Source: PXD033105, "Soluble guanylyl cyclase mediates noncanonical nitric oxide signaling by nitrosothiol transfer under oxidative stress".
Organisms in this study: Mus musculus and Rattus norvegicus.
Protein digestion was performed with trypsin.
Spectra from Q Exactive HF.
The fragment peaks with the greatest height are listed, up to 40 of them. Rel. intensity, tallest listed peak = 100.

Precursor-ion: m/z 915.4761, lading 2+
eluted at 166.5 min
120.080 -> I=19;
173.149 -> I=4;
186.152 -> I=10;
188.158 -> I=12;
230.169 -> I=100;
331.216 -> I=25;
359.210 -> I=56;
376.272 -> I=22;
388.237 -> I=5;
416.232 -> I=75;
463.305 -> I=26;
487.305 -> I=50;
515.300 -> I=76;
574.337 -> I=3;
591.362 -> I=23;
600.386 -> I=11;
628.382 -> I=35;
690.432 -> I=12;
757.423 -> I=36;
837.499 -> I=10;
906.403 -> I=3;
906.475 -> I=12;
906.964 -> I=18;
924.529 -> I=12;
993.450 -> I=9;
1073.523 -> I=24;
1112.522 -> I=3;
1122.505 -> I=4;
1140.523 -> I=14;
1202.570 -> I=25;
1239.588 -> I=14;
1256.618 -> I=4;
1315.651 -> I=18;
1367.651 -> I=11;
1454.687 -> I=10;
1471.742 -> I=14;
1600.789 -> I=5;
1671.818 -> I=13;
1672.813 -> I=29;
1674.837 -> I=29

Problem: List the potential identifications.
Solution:
#1 (tmt)-EGVIEC(mmts)SFVQSK(tmt) (confidence 99%)

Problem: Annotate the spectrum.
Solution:
- cleaved tag, 230.169
- b3+, 515.300
- b2+, 416.232
- b1+, 359.210
- a3+, 487.305
- b5+, 757.423
- b4+, 628.382
- y2+, 463.305
- a1+, 331.216
- y8+, 1202.570
- y7+, 1073.523
- y3+, 591.362
- y1+, 376.272
- immonium F, 120.080
- precursor-NH3++, 906.964
- y9+, 1315.651
- y11+, 1471.742
- b8+, 1140.523
- b9+, 1239.588
- precursor-H2O++, 906.475
- y6+, 924.529
- y4+, 690.432
- a4+, 600.386
- b10+, 1367.651
- b11+, 1454.687
- y5+, 837.499
- b7+, 993.450
- a2+, 388.237
- b8-H2O+, 1122.505
- a8+, 1112.522
- y3-NH3+, 574.337

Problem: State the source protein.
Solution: Malate dehydrogenase, mitochondrial (Mdh2, P04636, Rattus norvegicus), residues 270 to 281; it is shared, with other genes numbering 1.

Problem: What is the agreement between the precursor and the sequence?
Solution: With a calculated m/z of 915.4807, the error comes to -5.0 ppm.

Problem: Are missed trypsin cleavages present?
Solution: No, none.

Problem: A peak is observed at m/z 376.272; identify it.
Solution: Assignment for m/z 376.272: y1+, i.e. the last residue (K), charge 1+.